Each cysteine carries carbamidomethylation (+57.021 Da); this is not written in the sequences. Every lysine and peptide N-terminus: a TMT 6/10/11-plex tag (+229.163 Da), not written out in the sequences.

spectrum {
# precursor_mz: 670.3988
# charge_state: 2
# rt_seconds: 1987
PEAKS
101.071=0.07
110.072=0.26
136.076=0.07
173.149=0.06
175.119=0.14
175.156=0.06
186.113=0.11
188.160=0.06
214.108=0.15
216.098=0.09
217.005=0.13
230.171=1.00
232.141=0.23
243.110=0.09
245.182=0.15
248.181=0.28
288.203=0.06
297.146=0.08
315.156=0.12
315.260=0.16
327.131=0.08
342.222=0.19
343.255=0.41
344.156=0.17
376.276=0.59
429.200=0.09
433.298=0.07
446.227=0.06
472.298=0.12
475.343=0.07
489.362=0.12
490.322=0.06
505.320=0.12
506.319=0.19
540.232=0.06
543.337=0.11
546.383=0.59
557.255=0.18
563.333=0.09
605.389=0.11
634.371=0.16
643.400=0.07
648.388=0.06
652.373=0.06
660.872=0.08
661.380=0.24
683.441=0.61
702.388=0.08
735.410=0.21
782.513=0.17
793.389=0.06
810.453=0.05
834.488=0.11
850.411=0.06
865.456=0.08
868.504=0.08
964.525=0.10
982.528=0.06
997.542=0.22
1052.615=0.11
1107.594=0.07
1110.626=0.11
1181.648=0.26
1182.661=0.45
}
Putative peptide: LYVTEEK [very likely, 85%]; LETEYVK [long shot, 10%]
PTMs: only the fixed ones | Formula: C56[13C]8H104N10[15N]2O18 | Explained intensity: 33% | Measured neutral mass: 1338.783 Da
Ion assignments (first sequence):
136.076 imm(Y)
230.171 cleaved tag
315.260 a(1)
343.255 b(1)
376.276 y(1)
505.320 y(2)
506.319 b(2)
605.389 b(3)
634.371 y(3)
735.410 y(4)
834.488 y(5)
964.525 b(6)
997.542 y(6)

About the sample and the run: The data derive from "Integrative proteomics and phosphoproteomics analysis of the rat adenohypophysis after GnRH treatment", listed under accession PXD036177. The sample was sourced from Rattus norvegicus. Sample conditions: material: adenohypophysis; multiplexed conditions: negative control and GnRH (gonadorelin) treated. Proteins were digested with trypsin. Run on Q Exactive HF, fragmented with HCD.